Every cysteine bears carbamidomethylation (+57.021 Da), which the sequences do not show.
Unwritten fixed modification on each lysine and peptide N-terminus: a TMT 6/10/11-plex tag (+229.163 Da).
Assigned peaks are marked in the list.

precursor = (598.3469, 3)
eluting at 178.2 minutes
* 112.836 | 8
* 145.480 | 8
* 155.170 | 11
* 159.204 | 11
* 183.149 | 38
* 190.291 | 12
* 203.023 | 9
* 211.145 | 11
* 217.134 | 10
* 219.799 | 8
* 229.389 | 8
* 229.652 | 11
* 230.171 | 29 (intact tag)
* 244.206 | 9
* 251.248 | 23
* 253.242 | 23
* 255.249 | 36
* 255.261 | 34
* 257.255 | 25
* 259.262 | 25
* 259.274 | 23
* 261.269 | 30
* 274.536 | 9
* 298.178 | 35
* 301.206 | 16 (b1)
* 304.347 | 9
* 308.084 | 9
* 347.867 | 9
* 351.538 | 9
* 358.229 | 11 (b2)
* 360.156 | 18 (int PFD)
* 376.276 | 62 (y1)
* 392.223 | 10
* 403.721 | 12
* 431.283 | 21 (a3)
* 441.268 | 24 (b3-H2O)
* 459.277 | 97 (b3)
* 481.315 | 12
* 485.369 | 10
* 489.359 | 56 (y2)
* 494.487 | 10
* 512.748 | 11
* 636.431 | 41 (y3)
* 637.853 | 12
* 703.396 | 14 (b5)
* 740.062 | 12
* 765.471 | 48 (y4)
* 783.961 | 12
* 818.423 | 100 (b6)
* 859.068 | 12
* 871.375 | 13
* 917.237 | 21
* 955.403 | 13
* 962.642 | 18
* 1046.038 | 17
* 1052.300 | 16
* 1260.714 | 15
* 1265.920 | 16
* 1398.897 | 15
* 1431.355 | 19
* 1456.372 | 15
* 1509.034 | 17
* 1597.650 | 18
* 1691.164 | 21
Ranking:
1. AGTPFDPLEFIK: 0.99
Modifications: only the fixed ones
Calculated mass: 1792.0177 Da
Mass error: +0.7 ppm
Bonds covered: 9 of 11
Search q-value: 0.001
Protein: Synaptogyrin (MGAL_10B020067, A0A8B6GEA7)
Location: 16-27
Residues whose order the peaks leave open: P4-F5, P7-L8

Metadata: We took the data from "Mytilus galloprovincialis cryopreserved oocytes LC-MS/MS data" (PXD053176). Sample species: Mytilus galloprovincialis. Conditions of this sample: material: oocytes; multiplexed conditions: seawater control, DMSO 1.5 M, ethylene glycol 1.5 M, each cryoprotectant with flash freezing or monitored slow freezing; fraction: 6. Protein digestion was performed with trypsin. Source instrument: LTQ Orbitrap Elite.